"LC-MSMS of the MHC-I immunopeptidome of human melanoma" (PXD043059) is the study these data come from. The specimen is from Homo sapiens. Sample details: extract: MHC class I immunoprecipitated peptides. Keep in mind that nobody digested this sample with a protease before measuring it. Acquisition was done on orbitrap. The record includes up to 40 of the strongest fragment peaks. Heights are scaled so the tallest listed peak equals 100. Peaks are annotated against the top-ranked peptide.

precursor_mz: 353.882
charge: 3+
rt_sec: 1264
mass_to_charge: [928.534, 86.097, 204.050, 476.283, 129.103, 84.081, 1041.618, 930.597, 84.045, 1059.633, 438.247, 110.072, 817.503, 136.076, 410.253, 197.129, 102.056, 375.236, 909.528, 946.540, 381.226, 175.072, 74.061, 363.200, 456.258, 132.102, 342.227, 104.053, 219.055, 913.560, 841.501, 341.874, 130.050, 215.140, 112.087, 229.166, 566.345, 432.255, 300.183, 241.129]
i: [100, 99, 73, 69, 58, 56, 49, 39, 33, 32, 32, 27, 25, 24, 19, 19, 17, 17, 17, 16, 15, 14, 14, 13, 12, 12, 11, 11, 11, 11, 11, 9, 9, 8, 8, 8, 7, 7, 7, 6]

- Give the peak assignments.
  74.06	T immonium
84.05	E-H2O immonium
84.08	K-NH3 immonium
86.10	L/I immonium
102.06	a1
112.09	R-NH3 immonium
132.10	y1
215.14	a2
342.23	internal RGK
375.24	y3
381.23	b3-H2O
438.25	b4-H2O
456.26	b4
476.28	y4
566.35	b5-H2O
817.50	y7
841.50	b7
913.56	y8-NH3
928.53	b8
1059.63	parent

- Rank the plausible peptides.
  1. ELRGKTRSL | confident

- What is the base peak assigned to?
  Peak at m/z 928.534, assigned b8: the first 8 residues (ELRGKTRS), charge 1+.

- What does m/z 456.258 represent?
  Ion: b4. m/z: 456.258. Corresponds to the first 4 residues (ELRG), charge 1+.

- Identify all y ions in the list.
  y1, y3, y4 and y7.